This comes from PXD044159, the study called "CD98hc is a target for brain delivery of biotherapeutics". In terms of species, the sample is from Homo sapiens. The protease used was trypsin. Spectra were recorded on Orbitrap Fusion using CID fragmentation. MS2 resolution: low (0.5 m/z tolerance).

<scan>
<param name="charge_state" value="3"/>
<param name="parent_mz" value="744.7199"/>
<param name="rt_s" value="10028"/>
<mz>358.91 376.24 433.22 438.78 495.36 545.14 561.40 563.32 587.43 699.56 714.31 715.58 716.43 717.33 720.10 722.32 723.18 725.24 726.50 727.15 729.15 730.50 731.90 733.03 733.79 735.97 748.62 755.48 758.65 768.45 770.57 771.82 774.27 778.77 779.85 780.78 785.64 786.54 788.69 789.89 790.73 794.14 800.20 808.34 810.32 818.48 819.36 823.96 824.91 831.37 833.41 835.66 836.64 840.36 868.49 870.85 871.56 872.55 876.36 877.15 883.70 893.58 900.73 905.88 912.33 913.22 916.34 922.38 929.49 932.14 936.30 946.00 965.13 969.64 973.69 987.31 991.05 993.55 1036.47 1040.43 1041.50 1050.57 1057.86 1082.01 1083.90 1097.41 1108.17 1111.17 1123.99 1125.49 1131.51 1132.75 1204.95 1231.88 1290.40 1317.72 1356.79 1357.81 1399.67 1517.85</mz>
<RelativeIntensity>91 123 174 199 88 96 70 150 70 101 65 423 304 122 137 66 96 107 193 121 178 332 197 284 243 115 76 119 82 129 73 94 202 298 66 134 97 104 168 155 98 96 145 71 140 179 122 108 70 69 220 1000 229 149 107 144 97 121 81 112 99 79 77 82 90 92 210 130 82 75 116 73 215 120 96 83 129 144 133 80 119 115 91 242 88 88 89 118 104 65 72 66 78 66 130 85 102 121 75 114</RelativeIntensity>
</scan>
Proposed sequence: SVSAFAPIC[Carbamidomethyl]NPVLC[Carbamidomethyl]PWGK[TMT6plex]
Chance of being right: 99%
Mods: carbamidomethylation on C9, carbamidomethylation on C14 and a TMT 6/10/11-plex tag on K18 | Formula: C99[13C]4H159N24[15N]O26S2 | Theoretical neutral mass: 2231.1434 Da | Precursor mass error: -2.5 ppm | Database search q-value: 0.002 | Source protein: S-formylglutathione hydrolase (ESD, P10768) | Precursor neutral mass: 2231.138 Da | Order not shown by the fragments: S1-A6, P7-I8, C9-L13, P15-W16
Assigned peaks: 358.91: y4++; 376.24: y1; 433.22: y2; 563.32: b6; 730.50: y10++; 755.48: b8-H2O; 835.66: y12++; 876.36: y5; 900.73: b16++; 1356.79: b13